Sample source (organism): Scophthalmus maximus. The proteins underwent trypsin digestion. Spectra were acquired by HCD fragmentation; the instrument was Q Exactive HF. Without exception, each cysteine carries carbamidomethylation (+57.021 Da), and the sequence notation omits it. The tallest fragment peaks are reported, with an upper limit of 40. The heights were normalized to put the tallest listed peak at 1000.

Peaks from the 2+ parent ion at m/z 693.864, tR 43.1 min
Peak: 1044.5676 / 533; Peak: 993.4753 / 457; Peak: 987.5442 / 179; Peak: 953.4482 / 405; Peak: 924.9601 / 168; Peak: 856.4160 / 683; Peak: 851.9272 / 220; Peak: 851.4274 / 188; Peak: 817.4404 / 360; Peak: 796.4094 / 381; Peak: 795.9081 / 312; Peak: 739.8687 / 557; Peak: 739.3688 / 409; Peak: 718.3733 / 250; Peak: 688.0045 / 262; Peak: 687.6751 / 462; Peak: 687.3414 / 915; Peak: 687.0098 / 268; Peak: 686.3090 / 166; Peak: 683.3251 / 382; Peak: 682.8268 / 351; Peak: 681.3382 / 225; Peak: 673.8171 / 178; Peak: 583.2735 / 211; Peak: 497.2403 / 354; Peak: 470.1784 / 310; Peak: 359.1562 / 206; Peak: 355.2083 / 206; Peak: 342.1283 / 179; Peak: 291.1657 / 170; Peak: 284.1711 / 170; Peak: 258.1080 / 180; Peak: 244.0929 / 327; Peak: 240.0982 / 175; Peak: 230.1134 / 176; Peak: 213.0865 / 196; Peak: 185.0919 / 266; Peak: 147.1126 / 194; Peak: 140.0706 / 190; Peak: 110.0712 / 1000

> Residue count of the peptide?
14 amino acid residues.

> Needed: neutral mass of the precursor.
1385.713 Da, which is the difference m/z − 1.00728 multiplied by 2.

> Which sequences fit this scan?
1. ENVGGLVENAISGK: 0.99

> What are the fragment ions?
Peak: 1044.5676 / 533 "y11"; Peak: 993.4753 / 457 "?"; Peak: 987.5442 / 179 "y10"; Peak: 953.4482 / 405 "?"; Peak: 924.9601 / 168 "?"; Peak: 856.4160 / 683 "?"; Peak: 851.9272 / 220 "?"; Peak: 851.4274 / 188 "?"; Peak: 817.4404 / 360 "y8"; Peak: 796.4094 / 381 "?"; Peak: 795.9081 / 312 "?"; Peak: 739.8687 / 557 "?"; Peak: 739.3688 / 409 "?"; Peak: 718.3733 / 250 "y7"; Peak: 688.0045 / 262 "?"; Peak: 687.6751 / 462 "?"; Peak: 687.3414 / 915 "?"; Peak: 687.0098 / 268 "?"; Peak: 686.3090 / 166 "?"; Peak: 683.3251 / 382 "?"; Peak: 682.8268 / 351 "?"; Peak: 681.3382 / 225 "?"; Peak: 673.8171 / 178 "?"; Peak: 583.2735 / 211 "?"; Peak: 497.2403 / 354 "?"; Peak: 470.1784 / 310 "?"; Peak: 359.1562 / 206 "?"; Peak: 355.2083 / 206 "?"; Peak: 342.1283 / 179 "?"; Peak: 291.1657 / 170 "y3"; Peak: 284.1711 / 170 "?"; Peak: 258.1080 / 180 "?"; Peak: 244.0929 / 327 "b2"; Peak: 240.0982 / 175 "?"; Peak: 230.1134 / 176 "?"; Peak: 213.0865 / 196 "?"; Peak: 185.0919 / 266 "?"; Peak: 147.1126 / 194 "y1"; Peak: 140.0706 / 190 "?"; Peak: 110.0712 / 1000 "?"
Probably co-isolated: QTEQLIEEIHGLTDDAHK, 3+, precursor 693.01. Ions: b2 230.11, y2 284.17, y3 355.21, b3 359.16, y6 686.31, y8 856.42, y9 993.48